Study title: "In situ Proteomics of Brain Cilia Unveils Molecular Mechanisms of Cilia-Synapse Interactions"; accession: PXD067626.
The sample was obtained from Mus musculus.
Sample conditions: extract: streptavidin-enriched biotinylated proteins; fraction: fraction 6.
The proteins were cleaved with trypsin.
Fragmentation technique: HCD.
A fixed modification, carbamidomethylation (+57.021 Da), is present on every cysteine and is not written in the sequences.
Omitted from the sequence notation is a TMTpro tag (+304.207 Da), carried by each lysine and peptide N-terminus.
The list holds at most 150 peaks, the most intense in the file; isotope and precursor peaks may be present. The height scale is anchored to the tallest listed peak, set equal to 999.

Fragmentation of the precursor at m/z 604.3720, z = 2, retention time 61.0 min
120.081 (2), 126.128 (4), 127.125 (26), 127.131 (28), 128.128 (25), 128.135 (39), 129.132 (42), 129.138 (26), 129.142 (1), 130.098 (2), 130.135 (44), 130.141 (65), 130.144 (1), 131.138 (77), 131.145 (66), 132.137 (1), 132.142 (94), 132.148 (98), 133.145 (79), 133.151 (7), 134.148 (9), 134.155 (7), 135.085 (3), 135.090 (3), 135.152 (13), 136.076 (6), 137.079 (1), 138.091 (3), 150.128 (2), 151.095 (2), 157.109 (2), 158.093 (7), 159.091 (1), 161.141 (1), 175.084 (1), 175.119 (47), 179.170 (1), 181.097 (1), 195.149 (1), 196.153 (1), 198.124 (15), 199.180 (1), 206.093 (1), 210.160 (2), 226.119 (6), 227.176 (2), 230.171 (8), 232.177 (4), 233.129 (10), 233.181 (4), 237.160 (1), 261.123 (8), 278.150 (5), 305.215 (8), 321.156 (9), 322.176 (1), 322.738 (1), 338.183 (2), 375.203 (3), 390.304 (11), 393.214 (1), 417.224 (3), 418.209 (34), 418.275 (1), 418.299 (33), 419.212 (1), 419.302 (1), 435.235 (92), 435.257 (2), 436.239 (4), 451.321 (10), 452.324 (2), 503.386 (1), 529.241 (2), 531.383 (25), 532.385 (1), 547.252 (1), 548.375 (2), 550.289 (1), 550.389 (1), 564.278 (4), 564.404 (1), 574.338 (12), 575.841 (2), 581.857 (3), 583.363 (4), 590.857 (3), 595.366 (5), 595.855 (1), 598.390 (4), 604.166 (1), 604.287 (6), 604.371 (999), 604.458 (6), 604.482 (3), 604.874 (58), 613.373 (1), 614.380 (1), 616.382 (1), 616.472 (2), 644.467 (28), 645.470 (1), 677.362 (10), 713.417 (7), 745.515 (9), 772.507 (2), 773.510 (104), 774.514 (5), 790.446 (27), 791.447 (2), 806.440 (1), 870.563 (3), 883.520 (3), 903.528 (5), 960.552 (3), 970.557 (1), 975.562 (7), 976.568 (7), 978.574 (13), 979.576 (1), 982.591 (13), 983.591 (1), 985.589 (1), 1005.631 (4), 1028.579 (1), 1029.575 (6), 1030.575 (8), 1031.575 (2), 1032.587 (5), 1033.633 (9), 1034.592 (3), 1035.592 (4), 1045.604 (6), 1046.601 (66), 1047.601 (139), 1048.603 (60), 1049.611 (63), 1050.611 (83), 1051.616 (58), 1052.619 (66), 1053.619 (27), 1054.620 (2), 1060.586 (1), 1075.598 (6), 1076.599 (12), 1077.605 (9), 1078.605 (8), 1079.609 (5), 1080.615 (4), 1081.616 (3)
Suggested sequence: ILLEPYR [99%]
Molecular formula: C51[13C]7H95N11[15N]2O14
Precursor mass error: -0.2 ppm
Explained intensity: 73%
Source protein: Geranylgeranyl pyrophosphate synthase (Ggps1, Q9WTN0)
Species: Mus musculus
Residues whose order the peaks leave open: none
Peak assignments: 126.128 reporter, 127.125 reporter, 127.131 reporter, 128.128 reporter, 128.135 reporter, 129.132 reporter, 129.138 reporter, 129.142 reporter, 130.135 reporter, 130.141 reporter, 130.144 reporter, 131.138 reporter, 131.145 reporter, 132.137 reporter, 132.142 reporter, 132.148 reporter, 133.145 reporter, 133.151 reporter, 134.148 reporter, 134.155 reporter, 135.152 reporter, 136.076 immonium Y, 137.079 immonium Y iso1, 157.109 y1-H2O+, 158.093 y1-NH3+, 175.119 y1+, 199.180 int LL-CO, 227.176 int LL, 233.129 int PY-CO, 261.123 int PY, 305.215 intact tag, 321.156 y2-NH3+, 338.183 y2+, 390.304 a1+, 417.224 y3-H2O+, 418.209 y3-NH3+, 418.299 b1+, 419.212 y3-NH3+ iso1, 419.302 b1+ iso1, 435.235 y3+, 436.239 y3+ iso1, 503.386 a2+, 531.383 b2+, 532.385 b2+ iso1, 547.252 y4-NH3+, 564.278 y4+, 595.366 precursor-H2O++, 595.855 precursor-NH3++, 604.371 precursor++, 604.874 precursor++ iso1, 616.472 a3+, 644.467 b3+, 645.470 b3+ iso1, 677.362 y5+, 745.515 a4+, 773.510 b4+, 774.514 b4+ iso1, 790.446 y6+, 791.447 y6+ iso1, 870.563 b5+, 1005.631 a6+, 1033.633 b6+